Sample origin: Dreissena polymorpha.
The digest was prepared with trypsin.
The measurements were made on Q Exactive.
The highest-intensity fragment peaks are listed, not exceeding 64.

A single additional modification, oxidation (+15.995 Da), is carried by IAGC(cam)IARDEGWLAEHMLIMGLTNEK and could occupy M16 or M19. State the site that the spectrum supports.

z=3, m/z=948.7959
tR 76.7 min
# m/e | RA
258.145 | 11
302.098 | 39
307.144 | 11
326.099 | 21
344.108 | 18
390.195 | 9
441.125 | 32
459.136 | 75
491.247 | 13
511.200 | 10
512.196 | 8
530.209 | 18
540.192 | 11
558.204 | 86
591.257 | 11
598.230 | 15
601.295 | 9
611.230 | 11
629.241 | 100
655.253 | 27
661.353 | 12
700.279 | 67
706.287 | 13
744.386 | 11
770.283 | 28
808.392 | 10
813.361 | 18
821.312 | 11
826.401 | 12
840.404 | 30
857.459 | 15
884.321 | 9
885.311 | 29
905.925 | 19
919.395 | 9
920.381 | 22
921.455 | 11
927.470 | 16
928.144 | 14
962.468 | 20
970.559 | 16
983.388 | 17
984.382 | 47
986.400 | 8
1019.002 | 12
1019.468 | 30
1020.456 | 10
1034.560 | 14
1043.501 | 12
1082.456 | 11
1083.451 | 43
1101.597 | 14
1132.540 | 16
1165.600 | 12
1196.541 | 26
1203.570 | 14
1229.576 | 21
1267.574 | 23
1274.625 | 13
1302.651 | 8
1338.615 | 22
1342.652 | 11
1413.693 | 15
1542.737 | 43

The ion evidence from b16^2 at 905.925, b17^2 at 962.468 and y9 at 1034.560 matches a modified M19 and not a modification on M16. M19 is the site: IAGC(cam)IARDEGWLAEHMLIM(ox)GLTNEK.

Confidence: secure, 99%
Annotated peaks:
y2-H2O: 258.145
internal DEG: 302.098
y3: 390.195
y4: 491.247
y6: 661.353
y7-CH4SO: 744.386
y7: 808.392
b15^2: 840.404
b16^2: 905.925
p-CH4SO^3: 927.470
b17^2: 962.468
y9-CH4SO: 970.559
b18^2: 1019.002
y9: 1034.560
b10: 1043.501
y10-CH4SO: 1101.597
y10: 1165.600
b11: 1229.576
y11: 1302.651
b12: 1342.652
b13: 1413.693
b14: 1542.737